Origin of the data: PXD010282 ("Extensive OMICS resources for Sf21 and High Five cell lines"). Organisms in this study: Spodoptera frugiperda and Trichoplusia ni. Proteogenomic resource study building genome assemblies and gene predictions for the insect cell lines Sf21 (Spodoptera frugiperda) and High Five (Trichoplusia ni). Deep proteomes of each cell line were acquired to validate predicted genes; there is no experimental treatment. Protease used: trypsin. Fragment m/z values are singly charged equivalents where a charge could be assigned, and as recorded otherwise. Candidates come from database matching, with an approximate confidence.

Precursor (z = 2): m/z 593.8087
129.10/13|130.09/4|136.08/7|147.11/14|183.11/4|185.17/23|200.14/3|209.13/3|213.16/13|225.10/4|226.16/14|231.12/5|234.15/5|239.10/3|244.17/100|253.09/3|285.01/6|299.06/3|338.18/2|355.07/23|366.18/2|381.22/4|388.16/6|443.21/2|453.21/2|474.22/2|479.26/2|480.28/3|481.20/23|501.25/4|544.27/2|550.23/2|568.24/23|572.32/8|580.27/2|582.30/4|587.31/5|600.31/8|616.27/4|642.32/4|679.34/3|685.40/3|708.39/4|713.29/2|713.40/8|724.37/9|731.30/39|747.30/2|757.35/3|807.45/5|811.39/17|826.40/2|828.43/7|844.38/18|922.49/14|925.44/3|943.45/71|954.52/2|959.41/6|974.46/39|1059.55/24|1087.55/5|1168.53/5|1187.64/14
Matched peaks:
- y1 +K, 147.11
- y2 +P, 244.17
- y4 +DD, 474.22
- y5 +L, 587.31
- y6 +H, 724.37
- y7 +S, 811.39
- y8 +Y, 974.46
- y9 +L, 1087.55
- y9(2+), 544.27
- b2 +VL, 213.16
- b5 +YSH, 600.31
- b6 +L, 713.40
- b7 +D, 828.43
- b8 +D, 943.45
- y1-H2O, 129.10
- y1-NH3, 130.09
- y2-H2O, 226.16
- b5-H2O, 582.30
- b8-H2O, 925.44
- a2, 185.17
- a5, 572.32
- int SH, 225.10
- int SHL, 338.18
- int HLD, 366.18
- int YSH, 388.16
- int SHLD, 453.21
- int HLDD, 481.20
- int LYSH, 501.25
- imm. Y, 136.08
Best candidate: VLYSHLDDPK 99%
Calculated monoisotopic mass: 1185.6030 Da; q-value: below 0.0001; Measured neutral mass: 1185.603 Da